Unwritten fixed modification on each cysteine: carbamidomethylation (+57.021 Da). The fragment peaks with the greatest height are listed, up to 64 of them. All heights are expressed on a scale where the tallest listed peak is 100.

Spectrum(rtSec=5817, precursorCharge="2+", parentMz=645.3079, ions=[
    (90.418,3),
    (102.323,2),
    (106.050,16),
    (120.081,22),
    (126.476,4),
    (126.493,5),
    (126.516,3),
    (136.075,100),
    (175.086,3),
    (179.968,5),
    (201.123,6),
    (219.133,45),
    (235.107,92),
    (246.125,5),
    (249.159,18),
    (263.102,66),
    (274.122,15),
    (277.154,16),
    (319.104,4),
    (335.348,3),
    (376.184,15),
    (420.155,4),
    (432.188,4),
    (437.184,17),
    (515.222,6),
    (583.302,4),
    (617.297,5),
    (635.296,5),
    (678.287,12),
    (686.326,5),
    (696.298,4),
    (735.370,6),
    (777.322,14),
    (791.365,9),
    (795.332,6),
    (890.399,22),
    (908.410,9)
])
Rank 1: DFLTGTCLYLS (99%)
Mods: only the fixed ones
Formula: C58H88N12O19S
Precursor mass error: +0.2 ppm
Matched intensity: 87%
Protein match: Mannose-1-phosphate guanyltransferase (SMACR_07928, A0A8S8ZBS7)
Neutral mass: 1288.601 Da
Peptide ends: one end was not made by the enzyme
Stretches of unproven order: D1-F2, T4-T6
Peak annotations: {"y(1)": 106.050, "y(2)": 219.133, "b(2)": 263.102, "b(3)": 376.184, "b(6)": 635.296, "b(7)": 795.332, "b(8)": 908.410, "y(2)-H2O": 201.123, "b(6)-H2O": 617.297, "b(7)-H2O": 777.322, "b(8)-H2O": 890.399, "a(2)": 235.107, "internal-CL-CO": 246.125, "internal-LY-CO": 249.159, "internal-CL": 274.122, "internal-LY": 277.154, "internal-GTC": 319.104, "internal-TGTC": 420.155, "internal-GTCL": 432.188, "internal-CLY": 437.184, "Imm-F": 120.081, "Imm-Y": 136.075}

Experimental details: Derived from Sordaria macrospora. Sample details: strain: R19027 (wild type); genotype: wild type; genome: PRJNA391581; material: mycelium; time: 7 days; medium: BMM liquid medium; method: trypsin digestion, pH 8. Protease used: trypsin.